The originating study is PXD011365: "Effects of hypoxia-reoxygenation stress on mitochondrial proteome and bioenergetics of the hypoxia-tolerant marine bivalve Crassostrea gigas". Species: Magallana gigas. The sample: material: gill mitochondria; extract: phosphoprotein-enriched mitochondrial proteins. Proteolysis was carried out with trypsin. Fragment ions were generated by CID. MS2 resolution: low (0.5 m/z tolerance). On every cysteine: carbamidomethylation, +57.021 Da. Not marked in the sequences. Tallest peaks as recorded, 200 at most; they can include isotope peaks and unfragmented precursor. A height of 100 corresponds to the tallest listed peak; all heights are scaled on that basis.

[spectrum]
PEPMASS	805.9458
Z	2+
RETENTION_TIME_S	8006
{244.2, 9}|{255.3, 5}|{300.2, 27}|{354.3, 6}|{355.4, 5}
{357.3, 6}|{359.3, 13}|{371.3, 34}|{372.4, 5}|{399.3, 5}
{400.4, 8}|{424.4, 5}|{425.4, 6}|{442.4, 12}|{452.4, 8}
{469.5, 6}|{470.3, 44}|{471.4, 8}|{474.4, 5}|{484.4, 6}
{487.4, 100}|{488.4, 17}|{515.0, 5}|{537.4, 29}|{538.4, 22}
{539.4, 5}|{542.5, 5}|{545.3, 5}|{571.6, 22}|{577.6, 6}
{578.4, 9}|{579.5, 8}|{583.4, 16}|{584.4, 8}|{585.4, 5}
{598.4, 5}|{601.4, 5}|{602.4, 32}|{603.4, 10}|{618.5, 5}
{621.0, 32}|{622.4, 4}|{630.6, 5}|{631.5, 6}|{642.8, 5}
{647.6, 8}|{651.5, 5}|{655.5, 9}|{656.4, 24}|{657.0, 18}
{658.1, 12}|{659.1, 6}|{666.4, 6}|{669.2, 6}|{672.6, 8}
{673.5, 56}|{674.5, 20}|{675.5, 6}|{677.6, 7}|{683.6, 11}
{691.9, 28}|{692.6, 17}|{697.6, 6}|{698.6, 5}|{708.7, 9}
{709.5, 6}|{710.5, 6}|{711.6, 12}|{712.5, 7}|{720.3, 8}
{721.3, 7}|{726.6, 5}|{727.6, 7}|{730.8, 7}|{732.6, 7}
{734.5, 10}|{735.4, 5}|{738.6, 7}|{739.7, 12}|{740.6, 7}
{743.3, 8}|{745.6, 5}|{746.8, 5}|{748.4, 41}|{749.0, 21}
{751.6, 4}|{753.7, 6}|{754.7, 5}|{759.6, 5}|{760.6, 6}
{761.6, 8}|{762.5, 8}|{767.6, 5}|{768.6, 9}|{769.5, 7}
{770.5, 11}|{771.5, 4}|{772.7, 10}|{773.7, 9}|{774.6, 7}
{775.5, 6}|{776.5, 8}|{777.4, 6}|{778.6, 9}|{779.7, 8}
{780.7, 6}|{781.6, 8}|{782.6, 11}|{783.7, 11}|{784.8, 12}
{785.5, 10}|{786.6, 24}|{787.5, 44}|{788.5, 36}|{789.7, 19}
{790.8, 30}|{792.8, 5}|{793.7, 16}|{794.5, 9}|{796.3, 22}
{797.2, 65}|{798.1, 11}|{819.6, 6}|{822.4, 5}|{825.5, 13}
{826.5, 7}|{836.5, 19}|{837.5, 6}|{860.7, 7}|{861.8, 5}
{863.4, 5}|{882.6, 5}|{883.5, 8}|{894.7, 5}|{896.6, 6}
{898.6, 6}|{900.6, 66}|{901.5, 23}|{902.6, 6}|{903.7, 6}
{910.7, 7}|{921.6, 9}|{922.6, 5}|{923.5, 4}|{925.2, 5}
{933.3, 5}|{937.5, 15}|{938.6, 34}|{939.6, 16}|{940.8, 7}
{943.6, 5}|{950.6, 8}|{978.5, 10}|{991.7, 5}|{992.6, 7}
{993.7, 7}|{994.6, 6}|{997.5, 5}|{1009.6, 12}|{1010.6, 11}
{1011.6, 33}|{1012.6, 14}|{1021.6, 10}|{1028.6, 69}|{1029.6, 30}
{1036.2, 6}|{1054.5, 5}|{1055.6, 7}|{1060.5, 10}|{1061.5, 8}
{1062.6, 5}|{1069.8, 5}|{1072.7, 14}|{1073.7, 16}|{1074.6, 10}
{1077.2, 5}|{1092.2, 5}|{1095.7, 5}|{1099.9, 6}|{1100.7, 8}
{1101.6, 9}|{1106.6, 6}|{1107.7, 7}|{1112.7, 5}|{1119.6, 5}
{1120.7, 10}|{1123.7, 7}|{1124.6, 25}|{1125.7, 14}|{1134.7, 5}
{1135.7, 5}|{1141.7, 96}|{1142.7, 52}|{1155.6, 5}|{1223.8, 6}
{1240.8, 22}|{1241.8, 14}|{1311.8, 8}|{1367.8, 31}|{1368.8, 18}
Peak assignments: 244.2 = y2, 400.4 = y3, 487.4 = y4, 602.4 = y5, 673.5 = y6, 786.6 = y7, 900.6 = y8, 1028.6 = y9, 1141.7 = y10, 571.6 = y10(2+), 1240.8 = y11, 621.0 = y11(2+), 1311.8 = y12, 748.4 = y14(2+), 300.2 = b3, 371.3 = b4, 470.3 = b5, 583.4 = b6, 711.6 = b7, 825.5 = b8, 938.6 = b9, 1009.6 = b10, 1124.6 = b11, 1367.8 = b13, 882.6 = y8-H2O, 883.5 = y8-NH3, 1011.6 = y9-NH3, 1123.7 = y10-H2O, 452.4 = b5-H2O, 921.6 = b9-NH3, 991.7 = b10-H2O, 992.6 = b10-NH3, 1107.7 = b11-NH3, 442.4 = a5, 656.4 = y6-NH3 or y12(2+), 797.2 = parent-H2O(2+), 372.4 = b4+i, 471.4 = b5+i, 488.4 = y4+i, 603.4 = y5+i, 674.5 = y6+i, 712.5 = b7+i, 826.5 = b8+i, 901.5 = y8+i, 922.6 = b9-NH3+i, 939.6 = b9+i, 1012.6 = y9-NH3+i, 1029.6 = y9+i, 1125.7 = b11+i, 1142.7 = y10+i, 1241.8 = y11+i, 1368.8 = b13+i
Candidate peptides:
* DLAAVIQNIADSRPK: confident
Modified residues: none
Theoretical neutral mass: 1609.8788 Da
Precursor mass error: -1.1 ppm
Backbone bonds with an ion: 12 of 14
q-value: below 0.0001
Order taken from the database: L2-A3, P14-K15